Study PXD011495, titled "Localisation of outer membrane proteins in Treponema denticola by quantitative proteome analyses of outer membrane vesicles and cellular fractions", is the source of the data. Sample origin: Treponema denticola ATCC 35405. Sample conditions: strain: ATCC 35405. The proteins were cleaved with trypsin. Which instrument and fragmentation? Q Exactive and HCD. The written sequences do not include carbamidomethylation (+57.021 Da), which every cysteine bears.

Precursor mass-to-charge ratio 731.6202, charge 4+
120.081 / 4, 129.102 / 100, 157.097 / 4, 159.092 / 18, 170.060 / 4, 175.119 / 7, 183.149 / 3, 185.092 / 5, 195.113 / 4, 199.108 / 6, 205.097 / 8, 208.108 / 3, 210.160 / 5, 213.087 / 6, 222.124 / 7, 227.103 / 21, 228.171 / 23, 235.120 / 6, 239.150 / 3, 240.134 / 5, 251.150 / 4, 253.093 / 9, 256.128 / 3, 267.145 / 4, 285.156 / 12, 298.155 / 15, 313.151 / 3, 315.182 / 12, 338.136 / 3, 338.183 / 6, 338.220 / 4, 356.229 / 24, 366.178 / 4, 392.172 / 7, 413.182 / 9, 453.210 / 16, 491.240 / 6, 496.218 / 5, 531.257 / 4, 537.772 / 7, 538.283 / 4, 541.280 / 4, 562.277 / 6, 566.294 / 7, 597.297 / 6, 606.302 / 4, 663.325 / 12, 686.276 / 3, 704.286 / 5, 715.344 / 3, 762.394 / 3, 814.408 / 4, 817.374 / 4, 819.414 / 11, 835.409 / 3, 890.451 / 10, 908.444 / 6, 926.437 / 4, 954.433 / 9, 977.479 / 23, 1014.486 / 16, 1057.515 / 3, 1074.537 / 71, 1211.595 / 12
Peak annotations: y1 = 175.119; y3 = 392.172; y4 = 491.240; y5 = 562.277; y6 = 663.325; y7 = 762.394; y8 = 819.414; y9 = 890.451; y10 = 977.479; y11 = 1074.537; y11^2 = 537.772; y12 = 1211.595; y12^2 = 606.302; y18^2 = 908.444; y20^2 = 1014.486; b2 = 228.171; b3 = 356.229; y11-17 = 1057.515; y12-18^2 = 597.297; b2-18 = 210.160; b3-18 = 338.220; GV-28 internal = 129.102; GV internal = 157.097; PS internal = 185.092; PE-28 internal = 199.108; FG internal = 205.097; PD internal = 213.087; PE internal = 227.103; HP internal = 235.120; IH internal = 251.150; PSA internal = 256.128; PSAG internal = 313.151; WK internal = 315.182; PEW internal = 413.182; PEWK internal = 541.280; imm(F) = 120.081; imm(W) = 159.092
Candidate sequences:
  VKQPEWKPDFGGTEIHPSAGVTAVGCR (high, 99%)
Modified residues: only the fixed ones
Chemical formula: C129H199N37O39S
Monoisotopic mass: 2922.4447 Da
Intensity explained: 76%
Bond coverage: 15 of 26
Observed mass: 2922.452 Da
Order not fixed by the main ion series: V1-K2, P4-K7, P8-D9, F10-I15, G25-C26